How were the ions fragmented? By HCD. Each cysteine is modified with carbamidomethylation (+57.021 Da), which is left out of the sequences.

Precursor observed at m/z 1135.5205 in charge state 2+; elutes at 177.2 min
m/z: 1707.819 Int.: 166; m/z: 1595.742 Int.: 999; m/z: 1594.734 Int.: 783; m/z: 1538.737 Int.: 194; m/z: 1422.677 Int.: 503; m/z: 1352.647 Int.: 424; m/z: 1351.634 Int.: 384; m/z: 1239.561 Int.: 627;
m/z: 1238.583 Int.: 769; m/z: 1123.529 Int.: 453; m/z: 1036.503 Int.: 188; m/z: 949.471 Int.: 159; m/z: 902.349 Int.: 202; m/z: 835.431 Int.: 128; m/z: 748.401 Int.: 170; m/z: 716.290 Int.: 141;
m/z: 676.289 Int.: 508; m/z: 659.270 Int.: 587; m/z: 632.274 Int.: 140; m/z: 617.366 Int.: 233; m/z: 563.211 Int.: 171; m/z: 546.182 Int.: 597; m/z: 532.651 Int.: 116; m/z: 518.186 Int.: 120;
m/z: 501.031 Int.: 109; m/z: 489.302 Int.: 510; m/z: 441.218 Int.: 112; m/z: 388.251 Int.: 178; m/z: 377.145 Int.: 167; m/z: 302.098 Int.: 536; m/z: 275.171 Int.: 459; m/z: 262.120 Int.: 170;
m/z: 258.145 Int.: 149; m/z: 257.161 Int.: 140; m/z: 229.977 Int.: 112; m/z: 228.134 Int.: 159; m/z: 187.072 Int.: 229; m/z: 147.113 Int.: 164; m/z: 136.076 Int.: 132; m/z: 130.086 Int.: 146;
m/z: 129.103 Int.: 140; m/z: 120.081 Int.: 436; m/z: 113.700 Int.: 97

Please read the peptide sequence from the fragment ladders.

The neutral mass is 2269.026 Da for the 2+ precursor at m/z 1135.5205.

The y series is read from the C-terminus and starts from water plus a proton (19.018):
y1 147.113: +128.095 = K
y2 275.171: +128.058 = Q
y3 388.251: +113.080 = L/I
y4 489.302: +101.051 = T
y5 617.366: +128.064 = Q
y6 748.401: +131.035 = M
y7 835.431: +87.030 = S
y8 949.471: +114.040 = N
y9 1036.503: +87.032 = S
y10 1123.529: +87.026 = S
y12 1351.634: +228.105 = tentatively D + L/I, or E + V, or M + P, or N + N, order unknown
y13 1422.677: +71.043 = A
y15 1594.734: +172.057 = tentatively D + G, order unknown
y16 1707.819: +113.085 = L/I
The whole peptide (MH+) lies 562.21 above the last y ion, matching a gap (residues unknown)

Here is the b series, read from the N-terminus and starting from a proton (1.007):
b? 187.072: +186.065 = tentatively W, or A + D, or E + G, order unknown
b? 302.098: +115.026 = D
b? 563.211: +261.113 = tentatively F + N, order unknown
b? 676.289: +113.078 = L/I

Sequence with mass gaps: (186.065 Da)D(261.113 Da)L(172.057 Da)A(228.105 Da)SSNSMQTLQK. I and L are not distinguished.

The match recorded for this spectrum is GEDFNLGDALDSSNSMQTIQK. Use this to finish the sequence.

GE accounts for the 186.065 gap (calc. 186.064).
FN accounts for the 261.113 gap (calc. 261.111).
GD accounts for the 172.057 gap (calc. 172.048).
LD accounts for the 228.105 gap (calc. 228.111).
Peptide mass: 2269.017 Da (calculated).

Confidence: very high
Explained peaks: 120.081 imm. F; 129.103 y1-H2O; 130.086 y1-NH3; 147.113 y1; 187.072 b2; 228.134 int. NL; 257.161 y2-H2O; 258.145 y2-NH3; 262.120 int. FN; 275.171 y2; 302.098 b3; 377.145 int. DFN; 388.251 y3; 489.302 y4; 546.182 b5-NH3; 563.211 b5; 617.366 y5; 659.270 b6-NH3; 676.289 b6; 716.290 b7-NH3; 748.401 y6; 835.431 y7; 902.349 b9-NH3; 949.471 y8; 1036.503 y9; 1123.529 y10; 1238.583 y11; 1351.634 y12; 1352.647 y12 13C; 1422.677 y13; 1594.734 y15; 1595.742 y15 13C; 1707.819 y16